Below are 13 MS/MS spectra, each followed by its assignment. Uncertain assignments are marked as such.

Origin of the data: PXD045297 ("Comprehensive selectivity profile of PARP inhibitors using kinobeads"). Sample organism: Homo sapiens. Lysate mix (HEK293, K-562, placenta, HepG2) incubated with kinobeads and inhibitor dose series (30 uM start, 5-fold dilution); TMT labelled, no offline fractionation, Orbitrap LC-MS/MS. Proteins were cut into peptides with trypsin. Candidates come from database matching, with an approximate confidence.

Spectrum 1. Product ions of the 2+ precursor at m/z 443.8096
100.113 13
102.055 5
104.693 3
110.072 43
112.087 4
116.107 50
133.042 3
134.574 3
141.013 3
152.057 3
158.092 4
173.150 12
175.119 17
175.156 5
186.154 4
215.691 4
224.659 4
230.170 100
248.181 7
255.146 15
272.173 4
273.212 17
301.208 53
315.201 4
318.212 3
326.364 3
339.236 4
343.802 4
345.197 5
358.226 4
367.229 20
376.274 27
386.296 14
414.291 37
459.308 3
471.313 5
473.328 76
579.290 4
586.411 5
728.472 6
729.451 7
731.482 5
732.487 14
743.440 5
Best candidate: none found

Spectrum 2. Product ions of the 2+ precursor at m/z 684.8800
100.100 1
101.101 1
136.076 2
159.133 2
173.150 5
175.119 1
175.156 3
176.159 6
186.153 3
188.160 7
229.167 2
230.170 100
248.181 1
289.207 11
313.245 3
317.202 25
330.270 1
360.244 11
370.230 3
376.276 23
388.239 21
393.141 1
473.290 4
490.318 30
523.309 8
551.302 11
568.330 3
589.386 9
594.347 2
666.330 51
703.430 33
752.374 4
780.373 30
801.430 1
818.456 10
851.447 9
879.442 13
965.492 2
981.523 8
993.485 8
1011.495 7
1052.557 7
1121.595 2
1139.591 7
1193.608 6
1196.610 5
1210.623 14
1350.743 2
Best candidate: none found

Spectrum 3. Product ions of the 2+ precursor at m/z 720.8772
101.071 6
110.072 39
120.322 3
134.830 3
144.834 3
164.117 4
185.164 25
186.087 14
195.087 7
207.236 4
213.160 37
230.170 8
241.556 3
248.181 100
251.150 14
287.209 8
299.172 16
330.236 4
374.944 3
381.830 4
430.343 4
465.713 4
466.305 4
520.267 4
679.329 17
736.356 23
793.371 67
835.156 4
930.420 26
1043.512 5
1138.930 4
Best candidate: not identified

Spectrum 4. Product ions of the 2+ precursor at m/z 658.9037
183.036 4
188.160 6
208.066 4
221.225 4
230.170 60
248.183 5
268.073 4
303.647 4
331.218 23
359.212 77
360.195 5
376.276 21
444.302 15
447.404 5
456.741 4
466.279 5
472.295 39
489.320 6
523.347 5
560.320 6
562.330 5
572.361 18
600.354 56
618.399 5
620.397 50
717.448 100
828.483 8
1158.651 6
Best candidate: not identified

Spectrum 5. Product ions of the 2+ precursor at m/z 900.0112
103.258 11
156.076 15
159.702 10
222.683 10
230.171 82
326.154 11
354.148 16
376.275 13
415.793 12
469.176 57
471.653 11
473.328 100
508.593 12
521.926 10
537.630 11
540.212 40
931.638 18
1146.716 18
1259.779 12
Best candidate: unassigned

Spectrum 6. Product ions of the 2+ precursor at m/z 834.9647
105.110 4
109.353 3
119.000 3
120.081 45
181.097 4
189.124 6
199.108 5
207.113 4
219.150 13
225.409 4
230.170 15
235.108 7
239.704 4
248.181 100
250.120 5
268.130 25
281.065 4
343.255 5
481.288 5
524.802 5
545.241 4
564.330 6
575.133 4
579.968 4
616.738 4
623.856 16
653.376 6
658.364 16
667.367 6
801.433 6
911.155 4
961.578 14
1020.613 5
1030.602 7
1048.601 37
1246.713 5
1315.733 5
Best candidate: no peptide assigned

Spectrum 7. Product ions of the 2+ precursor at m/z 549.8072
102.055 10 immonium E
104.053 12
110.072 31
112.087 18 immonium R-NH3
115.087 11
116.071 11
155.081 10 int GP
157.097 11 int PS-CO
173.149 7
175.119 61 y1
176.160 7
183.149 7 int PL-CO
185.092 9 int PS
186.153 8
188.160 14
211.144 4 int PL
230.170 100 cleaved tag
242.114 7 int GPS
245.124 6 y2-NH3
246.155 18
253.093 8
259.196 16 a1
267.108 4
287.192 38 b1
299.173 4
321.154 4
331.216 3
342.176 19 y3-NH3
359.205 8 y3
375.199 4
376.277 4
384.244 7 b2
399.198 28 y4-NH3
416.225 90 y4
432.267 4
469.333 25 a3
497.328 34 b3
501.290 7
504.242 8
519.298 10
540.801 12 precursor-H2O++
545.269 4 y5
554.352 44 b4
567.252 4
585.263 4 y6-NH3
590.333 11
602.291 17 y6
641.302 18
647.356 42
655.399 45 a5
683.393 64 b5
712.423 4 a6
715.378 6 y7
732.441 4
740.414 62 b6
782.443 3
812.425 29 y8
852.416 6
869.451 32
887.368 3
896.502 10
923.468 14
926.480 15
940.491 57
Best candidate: [TMT6plex]-GPLGEGPSR (95%)

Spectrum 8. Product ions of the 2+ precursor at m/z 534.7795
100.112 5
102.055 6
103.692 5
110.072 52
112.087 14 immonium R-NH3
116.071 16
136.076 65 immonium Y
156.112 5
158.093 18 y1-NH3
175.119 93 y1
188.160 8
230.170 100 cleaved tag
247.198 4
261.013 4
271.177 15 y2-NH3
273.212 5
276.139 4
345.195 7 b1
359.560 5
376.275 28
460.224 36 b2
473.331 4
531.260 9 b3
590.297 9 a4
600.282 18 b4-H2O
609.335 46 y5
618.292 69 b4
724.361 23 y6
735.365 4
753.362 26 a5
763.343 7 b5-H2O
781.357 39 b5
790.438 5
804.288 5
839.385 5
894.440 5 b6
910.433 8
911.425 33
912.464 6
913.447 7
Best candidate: [TMT6plex]-DDASYLR (90%)

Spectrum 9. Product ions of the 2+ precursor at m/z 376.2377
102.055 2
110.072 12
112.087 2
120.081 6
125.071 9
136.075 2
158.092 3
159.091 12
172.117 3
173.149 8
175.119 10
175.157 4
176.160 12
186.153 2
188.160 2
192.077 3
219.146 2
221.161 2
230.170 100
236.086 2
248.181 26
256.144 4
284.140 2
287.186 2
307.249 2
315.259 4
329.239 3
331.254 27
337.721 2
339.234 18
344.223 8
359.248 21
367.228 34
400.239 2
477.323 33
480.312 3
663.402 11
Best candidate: not identified

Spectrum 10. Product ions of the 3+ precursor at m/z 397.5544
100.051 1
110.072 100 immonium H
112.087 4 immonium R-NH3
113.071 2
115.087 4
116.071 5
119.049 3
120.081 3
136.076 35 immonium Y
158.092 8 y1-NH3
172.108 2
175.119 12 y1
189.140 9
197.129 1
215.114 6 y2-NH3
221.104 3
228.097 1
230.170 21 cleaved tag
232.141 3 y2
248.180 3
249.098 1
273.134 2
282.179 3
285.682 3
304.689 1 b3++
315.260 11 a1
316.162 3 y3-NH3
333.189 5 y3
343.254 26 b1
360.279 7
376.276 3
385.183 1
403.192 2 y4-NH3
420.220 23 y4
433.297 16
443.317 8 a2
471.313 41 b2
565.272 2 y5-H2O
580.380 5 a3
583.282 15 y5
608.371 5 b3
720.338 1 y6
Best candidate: [TMT6plex]-LQHYSTGR (98%)

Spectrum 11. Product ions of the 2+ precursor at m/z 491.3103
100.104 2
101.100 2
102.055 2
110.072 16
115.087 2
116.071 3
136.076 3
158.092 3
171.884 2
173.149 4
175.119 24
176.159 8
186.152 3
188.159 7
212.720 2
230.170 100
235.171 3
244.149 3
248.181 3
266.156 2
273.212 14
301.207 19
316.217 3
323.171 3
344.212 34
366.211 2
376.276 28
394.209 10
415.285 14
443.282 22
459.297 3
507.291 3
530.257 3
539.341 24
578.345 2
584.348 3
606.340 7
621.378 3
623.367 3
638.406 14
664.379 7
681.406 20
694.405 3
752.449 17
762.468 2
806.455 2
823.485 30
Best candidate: no peptide assigned

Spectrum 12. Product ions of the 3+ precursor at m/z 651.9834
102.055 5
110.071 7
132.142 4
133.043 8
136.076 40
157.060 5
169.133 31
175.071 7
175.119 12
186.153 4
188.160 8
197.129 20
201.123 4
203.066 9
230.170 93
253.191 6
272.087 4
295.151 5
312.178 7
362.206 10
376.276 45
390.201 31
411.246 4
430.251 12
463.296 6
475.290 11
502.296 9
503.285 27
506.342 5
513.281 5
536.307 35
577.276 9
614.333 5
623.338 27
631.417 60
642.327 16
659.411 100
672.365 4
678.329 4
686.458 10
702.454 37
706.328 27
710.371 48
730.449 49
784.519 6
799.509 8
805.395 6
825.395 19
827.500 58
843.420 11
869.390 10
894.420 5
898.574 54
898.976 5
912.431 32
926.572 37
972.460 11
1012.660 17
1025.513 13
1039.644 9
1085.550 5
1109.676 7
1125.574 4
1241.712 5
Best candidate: no confident match

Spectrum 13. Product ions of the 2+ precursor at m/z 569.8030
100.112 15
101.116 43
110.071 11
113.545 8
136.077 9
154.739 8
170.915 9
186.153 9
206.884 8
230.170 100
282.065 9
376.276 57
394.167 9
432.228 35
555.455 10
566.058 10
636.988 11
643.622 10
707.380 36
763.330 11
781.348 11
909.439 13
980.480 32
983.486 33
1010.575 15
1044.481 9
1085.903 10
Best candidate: unidentified